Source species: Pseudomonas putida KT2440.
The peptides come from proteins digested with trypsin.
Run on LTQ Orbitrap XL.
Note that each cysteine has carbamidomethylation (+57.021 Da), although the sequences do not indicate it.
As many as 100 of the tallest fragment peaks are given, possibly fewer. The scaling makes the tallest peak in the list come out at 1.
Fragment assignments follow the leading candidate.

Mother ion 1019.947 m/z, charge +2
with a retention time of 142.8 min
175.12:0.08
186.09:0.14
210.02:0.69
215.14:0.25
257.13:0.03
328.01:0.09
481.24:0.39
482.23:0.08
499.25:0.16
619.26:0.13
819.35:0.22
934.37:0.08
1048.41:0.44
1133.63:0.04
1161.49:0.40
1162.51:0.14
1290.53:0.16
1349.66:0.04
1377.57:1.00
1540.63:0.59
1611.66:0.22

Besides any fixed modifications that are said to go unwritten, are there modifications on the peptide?
Yes, the peptide is modified: deamidation on Q15.

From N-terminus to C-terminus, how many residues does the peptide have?
18 residues in total.

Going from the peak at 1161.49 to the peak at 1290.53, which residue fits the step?
The residue mass of glutamate (E) is 129.04, which matches the gap of 129.04.

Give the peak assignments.
175.12 [y1 +R], 619.26 [y5], 819.35 [y7 +AE], 934.37 [y8 +D], 1048.41 [y9 +N], 1161.49 [y10 +L], 1290.53 [y11 +E], 1377.57 [y12 +S], 1540.63 [y13 +Y], 1611.66 [y14 +A], 499.25 [b5], 481.24 [b5-H2O], 215.14 [a2], 186.09 [internal-AN]

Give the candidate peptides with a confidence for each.
  EIANAYSELNDAEDQ(+0.98)AER (highly likely, 90%)

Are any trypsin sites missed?
Zero missed sites.

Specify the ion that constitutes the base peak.
Ion y12 is the peak at m/z 1377.57: the last 12 residues (SELNDAEDQAER), charge 1+.

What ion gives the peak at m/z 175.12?
m/z 175.12 is y1: the last residue (R), charge 1+.